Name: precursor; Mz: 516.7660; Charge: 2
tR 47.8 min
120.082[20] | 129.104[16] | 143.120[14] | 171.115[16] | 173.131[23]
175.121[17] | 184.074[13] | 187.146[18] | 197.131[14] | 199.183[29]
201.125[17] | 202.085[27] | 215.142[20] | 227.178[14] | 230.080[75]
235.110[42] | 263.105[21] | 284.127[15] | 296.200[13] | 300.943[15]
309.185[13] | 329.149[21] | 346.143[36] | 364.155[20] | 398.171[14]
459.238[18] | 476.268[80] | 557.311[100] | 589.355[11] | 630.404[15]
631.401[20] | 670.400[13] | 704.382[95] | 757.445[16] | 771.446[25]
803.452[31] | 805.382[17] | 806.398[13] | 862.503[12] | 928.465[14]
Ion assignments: 175.121 [y1]; 476.268 [y4]; 589.355 [y5]; 704.382 [y6]; 803.452 [y7]; 230.080 [b2]; 329.149 [b3]; 459.238 [y4-NH3]; 202.085 [a2]; 120.082 [immonium F]
Likeliest peptide: NDVS[+27.9949]IPGFR
Probability: 90%
Elemental formula: C45H69N13O15 | Monoisotopic mass: 1031.5036 Da | Precursor mass error: +13.4 ppm | Backbone bonds with an ion: 5 of 8 | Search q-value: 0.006 | Observed mass: 1031.517 Da | Residues whose order the peaks leave open: N1-D2, P6-F8

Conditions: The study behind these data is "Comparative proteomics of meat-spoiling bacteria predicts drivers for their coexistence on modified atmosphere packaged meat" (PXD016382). The sample: material: bacterial cells; medium: meat simulation medium; time: exponential growth phase. Enzymatic digestion was performed using trypsin. Spectra from Q Exactive HF-X, fragmentation method HCD.